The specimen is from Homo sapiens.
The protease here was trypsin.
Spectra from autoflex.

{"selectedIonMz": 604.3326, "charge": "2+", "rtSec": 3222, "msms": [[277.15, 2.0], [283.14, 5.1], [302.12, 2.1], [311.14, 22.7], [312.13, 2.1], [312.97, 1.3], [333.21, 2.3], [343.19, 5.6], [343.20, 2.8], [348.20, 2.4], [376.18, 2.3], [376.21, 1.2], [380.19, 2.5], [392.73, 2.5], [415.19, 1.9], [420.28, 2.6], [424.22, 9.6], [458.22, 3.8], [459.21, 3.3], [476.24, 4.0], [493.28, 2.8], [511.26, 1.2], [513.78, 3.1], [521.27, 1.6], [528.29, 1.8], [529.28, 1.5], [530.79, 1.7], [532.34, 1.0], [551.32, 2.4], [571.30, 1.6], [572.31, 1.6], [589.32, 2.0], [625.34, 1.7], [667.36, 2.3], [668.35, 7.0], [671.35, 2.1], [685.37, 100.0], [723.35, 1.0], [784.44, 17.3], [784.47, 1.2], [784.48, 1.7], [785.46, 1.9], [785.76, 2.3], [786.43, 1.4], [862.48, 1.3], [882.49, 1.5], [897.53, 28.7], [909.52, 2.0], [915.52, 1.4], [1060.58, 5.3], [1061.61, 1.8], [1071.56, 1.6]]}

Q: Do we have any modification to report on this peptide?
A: The answer is no.

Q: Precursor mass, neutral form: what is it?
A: Neutral mass: 1206.651 Da; formula: (m/z − 1.00728) × 2.

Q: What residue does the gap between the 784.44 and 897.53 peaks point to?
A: The gap amounts to 113.09; the matching residue is leucine or isoleucine (L/I) at residue mass 113.08.

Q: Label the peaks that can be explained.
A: 685.37 is y5, 343.19 is y5^2+, 784.44 is y6 +V, 392.73 is y6^2+, 897.53 is y7 +L, 1060.58 is y8 +Y, 530.79 is y8^2+, 311.14 is b2 +FY, 424.22 is b3 +L, 458.22 is y3-17, 571.30 is y4-17, 668.35 is y5-17, 283.14 is a2, 277.15 is internal YL, 348.20 is internal PLH, 511.26 is internal PLHY

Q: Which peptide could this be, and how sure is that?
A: FYLVPLHYR
How sure: 98%

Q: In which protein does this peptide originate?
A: Mitochondrial inner membrane protein Mpv17 (MPV17, P39210), residues 146 to 154.

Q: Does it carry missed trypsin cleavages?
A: None.

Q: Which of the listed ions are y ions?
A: y5, y6, y7 and y8.

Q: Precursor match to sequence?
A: Error -3.6 ppm vs. calculated m/z 604.3348.